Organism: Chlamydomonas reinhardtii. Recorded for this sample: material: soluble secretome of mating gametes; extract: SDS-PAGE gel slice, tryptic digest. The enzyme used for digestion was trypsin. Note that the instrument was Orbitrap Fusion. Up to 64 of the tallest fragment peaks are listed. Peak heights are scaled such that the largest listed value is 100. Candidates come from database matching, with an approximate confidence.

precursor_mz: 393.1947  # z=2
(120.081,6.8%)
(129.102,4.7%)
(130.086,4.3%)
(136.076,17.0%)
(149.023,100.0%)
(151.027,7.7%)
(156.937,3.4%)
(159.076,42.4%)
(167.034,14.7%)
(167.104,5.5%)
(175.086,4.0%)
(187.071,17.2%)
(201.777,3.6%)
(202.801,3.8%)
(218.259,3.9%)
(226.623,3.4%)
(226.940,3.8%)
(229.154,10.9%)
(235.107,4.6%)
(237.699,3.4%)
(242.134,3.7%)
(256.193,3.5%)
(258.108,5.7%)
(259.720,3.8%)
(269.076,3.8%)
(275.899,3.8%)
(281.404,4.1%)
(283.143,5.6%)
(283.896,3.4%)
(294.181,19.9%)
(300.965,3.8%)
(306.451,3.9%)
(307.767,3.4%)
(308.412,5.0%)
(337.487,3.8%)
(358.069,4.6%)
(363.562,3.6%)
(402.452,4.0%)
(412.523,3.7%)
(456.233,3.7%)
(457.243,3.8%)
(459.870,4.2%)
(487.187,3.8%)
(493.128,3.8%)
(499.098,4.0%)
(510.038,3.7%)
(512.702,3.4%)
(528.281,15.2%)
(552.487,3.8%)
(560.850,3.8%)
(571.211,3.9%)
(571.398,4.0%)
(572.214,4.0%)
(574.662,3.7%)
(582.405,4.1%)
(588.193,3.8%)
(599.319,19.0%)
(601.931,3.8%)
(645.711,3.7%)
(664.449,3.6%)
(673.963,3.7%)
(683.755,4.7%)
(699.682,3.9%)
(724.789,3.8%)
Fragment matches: 294.181 = y_2, 457.243 = y_3, 528.281 = y_4, 599.319 = y_5, 187.071 = b_2, 258.108 = b_3, 129.102 = y_1-18, 130.086 = y_1-17, 159.076 = a_2, 120.081 = immonium F, 136.076 = immonium Y
Suggested sequence: DAAAYFK - firm
Elemental formula: C37H52N8O11
Mass error: -0.9 ppm
Intensity explained: 32%
Backbone bonds with an ion: 4 of 6
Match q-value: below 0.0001
Source protein: Uncharacterized protein (CHLRE_02g085950v5, A0A2K3E0W8)
Position in protein: 88-94
Neutral mass: 784.375 Da